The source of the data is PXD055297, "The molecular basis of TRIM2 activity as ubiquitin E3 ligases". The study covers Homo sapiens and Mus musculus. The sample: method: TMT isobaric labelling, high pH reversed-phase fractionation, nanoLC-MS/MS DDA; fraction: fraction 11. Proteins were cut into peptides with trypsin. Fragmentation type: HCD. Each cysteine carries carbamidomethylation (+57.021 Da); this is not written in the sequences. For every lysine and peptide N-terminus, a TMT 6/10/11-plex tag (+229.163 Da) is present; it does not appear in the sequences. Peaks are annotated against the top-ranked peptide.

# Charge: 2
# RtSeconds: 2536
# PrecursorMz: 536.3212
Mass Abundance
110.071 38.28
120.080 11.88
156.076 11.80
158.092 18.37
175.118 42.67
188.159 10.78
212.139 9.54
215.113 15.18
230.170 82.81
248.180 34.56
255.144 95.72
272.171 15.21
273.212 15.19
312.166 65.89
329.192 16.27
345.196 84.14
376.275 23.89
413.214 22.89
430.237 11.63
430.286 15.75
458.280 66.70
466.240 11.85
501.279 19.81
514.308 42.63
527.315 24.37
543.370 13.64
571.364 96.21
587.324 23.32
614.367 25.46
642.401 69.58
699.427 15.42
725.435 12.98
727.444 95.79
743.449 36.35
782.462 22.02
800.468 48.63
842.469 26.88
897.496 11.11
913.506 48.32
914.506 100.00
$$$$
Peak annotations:
y1-NH3 158.092
y1 175.118
tag ion 230.170
y2-NH3 255.144
y2 272.171
y3-NH3 312.166
y3 329.192
b1 345.196
y4-NH3 413.214
y4 430.237
a2 430.286
b2 458.280
y5 501.279
parent-H2O 2+ 527.315
a3 543.370
b3 571.364
y6 614.367
b4 642.401
b5-H2O 725.435
y7 727.444
b5 743.449
b6-H2O 782.462
b6 800.468
Likeliest peptide: DLLATGPR
How sure: confident, 99%
Also possible: none close
Mods: only the fixed ones | Bond coverage: 7 of 7 | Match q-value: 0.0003 | Precursor neutral mass: 1070.628 Da